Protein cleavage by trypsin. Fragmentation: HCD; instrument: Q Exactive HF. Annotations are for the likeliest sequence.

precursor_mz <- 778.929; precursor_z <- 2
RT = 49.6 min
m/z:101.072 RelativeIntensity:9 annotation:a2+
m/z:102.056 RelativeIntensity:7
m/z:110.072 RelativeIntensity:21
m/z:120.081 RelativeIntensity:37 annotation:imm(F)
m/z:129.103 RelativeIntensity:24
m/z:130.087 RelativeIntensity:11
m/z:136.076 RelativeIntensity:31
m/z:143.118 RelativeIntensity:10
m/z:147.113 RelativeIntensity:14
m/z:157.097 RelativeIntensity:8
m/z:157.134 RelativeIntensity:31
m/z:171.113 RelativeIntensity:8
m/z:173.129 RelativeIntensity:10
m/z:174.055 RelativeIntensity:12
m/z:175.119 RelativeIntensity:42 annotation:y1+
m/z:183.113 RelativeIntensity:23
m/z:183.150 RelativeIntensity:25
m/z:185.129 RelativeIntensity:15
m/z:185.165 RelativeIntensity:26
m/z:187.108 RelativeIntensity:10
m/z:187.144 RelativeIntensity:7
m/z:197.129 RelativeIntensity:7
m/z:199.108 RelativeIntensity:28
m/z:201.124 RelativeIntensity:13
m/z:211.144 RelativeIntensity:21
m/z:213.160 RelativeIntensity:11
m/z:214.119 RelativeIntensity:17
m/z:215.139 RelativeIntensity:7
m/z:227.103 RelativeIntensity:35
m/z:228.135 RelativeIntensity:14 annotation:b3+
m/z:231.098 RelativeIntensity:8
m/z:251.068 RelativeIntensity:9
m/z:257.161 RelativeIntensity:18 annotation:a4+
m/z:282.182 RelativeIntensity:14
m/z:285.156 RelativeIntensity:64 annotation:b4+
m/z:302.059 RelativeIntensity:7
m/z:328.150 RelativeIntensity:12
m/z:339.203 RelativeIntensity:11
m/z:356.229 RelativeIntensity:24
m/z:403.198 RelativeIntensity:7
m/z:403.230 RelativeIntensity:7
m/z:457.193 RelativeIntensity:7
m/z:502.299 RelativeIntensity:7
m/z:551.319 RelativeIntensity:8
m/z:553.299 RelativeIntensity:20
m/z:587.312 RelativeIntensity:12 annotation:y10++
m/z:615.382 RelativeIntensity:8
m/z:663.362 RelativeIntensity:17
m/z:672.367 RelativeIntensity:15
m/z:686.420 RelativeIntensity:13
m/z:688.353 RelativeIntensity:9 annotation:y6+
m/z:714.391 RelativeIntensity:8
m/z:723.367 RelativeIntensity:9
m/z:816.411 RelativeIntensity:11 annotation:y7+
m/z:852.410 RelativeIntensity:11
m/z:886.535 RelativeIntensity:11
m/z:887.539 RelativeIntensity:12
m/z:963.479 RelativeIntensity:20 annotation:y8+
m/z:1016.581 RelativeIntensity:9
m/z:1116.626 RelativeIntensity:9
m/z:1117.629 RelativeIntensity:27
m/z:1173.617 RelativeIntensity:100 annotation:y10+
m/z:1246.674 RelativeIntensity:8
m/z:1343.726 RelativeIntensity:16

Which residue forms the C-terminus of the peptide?
Arginine, i.e. R.

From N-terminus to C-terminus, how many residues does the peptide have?
Residues: 15.

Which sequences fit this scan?
1) GAVGVPLFQAQWGAR (confidence 0.99)

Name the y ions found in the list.
y1, y6, y7, y8 and y10.

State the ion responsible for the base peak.
m/z 1173.617 corresponds to y10+, i.e. the last 10 residues (PLFQAQWGAR), charge 1+.

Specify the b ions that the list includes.
b3 and b4.

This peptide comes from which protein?
19 kDa globulin (Q7XYC3, Triticum aestivum), residues 72 to 86; it is shared, with other genes numbering 1.